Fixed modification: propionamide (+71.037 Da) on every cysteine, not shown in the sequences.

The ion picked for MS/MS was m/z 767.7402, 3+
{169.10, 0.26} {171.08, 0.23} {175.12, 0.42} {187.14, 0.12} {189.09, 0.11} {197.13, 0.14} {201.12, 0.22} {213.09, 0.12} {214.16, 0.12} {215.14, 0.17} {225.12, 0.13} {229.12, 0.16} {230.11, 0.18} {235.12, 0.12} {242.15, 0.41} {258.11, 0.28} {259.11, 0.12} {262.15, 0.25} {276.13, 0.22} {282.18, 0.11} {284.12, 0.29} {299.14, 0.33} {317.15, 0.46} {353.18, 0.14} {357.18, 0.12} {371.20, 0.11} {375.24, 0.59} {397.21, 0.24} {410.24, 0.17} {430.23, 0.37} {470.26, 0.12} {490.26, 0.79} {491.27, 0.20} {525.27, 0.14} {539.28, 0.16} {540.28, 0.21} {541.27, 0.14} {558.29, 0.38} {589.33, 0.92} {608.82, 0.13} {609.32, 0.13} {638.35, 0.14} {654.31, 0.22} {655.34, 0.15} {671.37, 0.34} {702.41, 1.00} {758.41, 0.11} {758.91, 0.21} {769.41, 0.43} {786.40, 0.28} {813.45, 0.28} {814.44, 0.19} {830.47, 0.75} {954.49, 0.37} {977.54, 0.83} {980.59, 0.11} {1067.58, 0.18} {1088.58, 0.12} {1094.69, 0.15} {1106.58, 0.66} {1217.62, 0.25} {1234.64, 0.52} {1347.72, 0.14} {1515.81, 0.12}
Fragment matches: {"y1": 175.12, "y2": 262.15, "y3": 375.24, "y4": 490.26, "y5": 589.33, "y6": 702.41, "y7": 830.47, "y8": 977.54, "y9": 1106.58, "y10": 1234.64, "y11": 1347.72, "y13": 1515.81, "y13++": 758.41, "b2": 189.09, "b3": 317.15, "b4": 430.23, "b5": 558.29, "b6": 671.37, "b7": 786.40, "b9": 954.49, "b10": 1067.58, "y7-NH3": 813.45, "y9-H2O": 1088.58, "y10-NH3": 1217.62, "y10-H2O++": 608.82, "b2-H2O": 171.08, "b3-H2O": 299.14, "b5-H2O": 540.28, "int(PA)": 169.10, "int(LS)": 201.12, "int(DP)": 213.09, "int(QL-CO)": 214.16, "int(ID)": 229.12, "int(TQ)": 230.11, "int(QL)": 242.15, "int(QE)": 258.11, "int(FQ)": 276.13, "int(PAL)": 282.18, "int(DPA)": 284.12, "int(QID)": 357.18, "int(IDPA)": 397.21, "int(PALQ)": 410.24, "int(LQID)": 470.26, "int(PALQE)": 539.28, "y10-H2O++ isotope": 609.32, "y13++ isotope": 758.91}
Putative peptide: STQLQIDPALQEFQLVDLSR
ID confidence: 99%
Elemental formula: C101H165N27O34; Calculated mass: 2300.2012 Da; Mass error: -1.1 ppm; Explained intensity: 83%; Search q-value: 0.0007; From protein: Basement membrane-specific heparan sulfate proteoglycan core protein (Hspg2, Q05793); Protein's organism: Mus musculus; Specificity: one end was not made by the enzyme; Residues whose order the peaks leave open: S1-T2, P8-A9

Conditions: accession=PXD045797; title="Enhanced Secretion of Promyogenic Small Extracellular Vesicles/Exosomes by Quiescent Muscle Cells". Origin (species): Mus musculus. Conditions of this sample: strain: C2C12A2 myoblast subclone; material: small extracellular vesicles (exosomes) from culture supernatant; extract: ultracentrifugation exosome pellet, SDS-PAGE in-gel trypsin digest. Proteolysis was carried out with trypsin. Spectra from Orbitrap Exploris 240, fragmentation method HCD.